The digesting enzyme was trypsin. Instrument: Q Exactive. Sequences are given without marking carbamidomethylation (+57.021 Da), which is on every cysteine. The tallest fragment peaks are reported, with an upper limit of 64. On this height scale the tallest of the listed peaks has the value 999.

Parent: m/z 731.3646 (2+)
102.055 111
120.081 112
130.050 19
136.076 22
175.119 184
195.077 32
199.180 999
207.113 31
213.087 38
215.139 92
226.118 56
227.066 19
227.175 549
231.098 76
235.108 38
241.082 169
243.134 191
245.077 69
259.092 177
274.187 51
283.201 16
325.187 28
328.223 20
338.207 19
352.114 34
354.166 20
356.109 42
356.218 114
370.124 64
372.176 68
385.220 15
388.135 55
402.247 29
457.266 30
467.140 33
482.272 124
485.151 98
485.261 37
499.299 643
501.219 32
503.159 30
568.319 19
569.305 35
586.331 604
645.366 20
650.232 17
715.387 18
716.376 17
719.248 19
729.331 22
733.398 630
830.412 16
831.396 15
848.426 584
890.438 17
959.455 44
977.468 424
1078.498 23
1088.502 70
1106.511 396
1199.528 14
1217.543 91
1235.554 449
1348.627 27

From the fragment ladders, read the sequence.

The precursor m/z of 731.3646 at charge 2+ translates to a neutral mass of 1460.715 Da.

Beginning at water plus a proton (19.018), read the y ions from the C-terminus:
y1 175.119: +156.101 = R
y2 274.187: +99.068 = V
y3 402.247: +128.060 = Q
y4 499.299: +97.052 = P
y5 586.331: +87.032 = S
y6 733.398: +147.067 = F
y7 848.426: +115.028 = D
y8 977.468: +129.042 = E
y9 1106.511: +129.043 = E
y10 1235.554: +129.043 = E
y11 1348.627: +113.073 = L/I
MH+ - last y ion: 113.09 = L/I

Here is the b series, read from the N-terminus and starting from a proton (1.007):
b2 227.175: +226.168 = a gap consistent with L/I + L/I
b3 356.218: +129.043 = E
b4 485.261: +129.043 = E
b6 729.331: +244.070 = a gap that could be D + E, or M(+15.99) + P

The peptide that matches is LLEEEDFSPQVR, with a calculated mass of 1460.715 Da. The masses do not tell L from I, so that choice is not read from the ladders.

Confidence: high
Peak identities: 175.119 y1+ +R, 274.187 y2+ +V, 402.247 y3+ +Q, 499.299 y4+ +P, 586.331 y5+ +S, 733.398 y6+ +F, 848.426 y7+ +D, 977.468 y8+ +E, 1106.511 y9+ +E, 1235.554 y10+ +E, 1348.627 y11+ +L, 227.175 b2+ +LL, 356.218 b3+ +E, 485.261 b4+ +E, 729.331 b6+ +ED, 385.220 y3-NH3+, 482.272 y4-NH3+, 568.319 y5-H2O+, 569.305 y5-NH3+, 715.387 y6-H2O+, 716.376 y6-NH3+, 830.412 y7-H2O+, 831.396 y7-NH3+, 959.455 y8-H2O+, 1088.502 y9-H2O+, 1217.543 y10-H2O+, 338.207 b3-H2O+, 199.180 a2+, 328.223 a3+, 457.266 a4+, 207.113 internal FS-CO, 215.139 internal LE-CO, 226.118 internal PQ, 227.066 internal ED-H2O, 231.098 internal EE-CO, 235.108 internal FS, 241.082 internal EE-H2O, 243.134 internal LE, 245.077 internal ED, 259.092 internal EE, 325.187 internal PQV, 354.166 internal LEE-H2O, 370.124 internal EEE-H2O, 372.176 internal LEE, 388.135 internal EEE, 501.219 internal LEEE, 503.159 internal EEED, 102.055 E immonium, 120.081 F immonium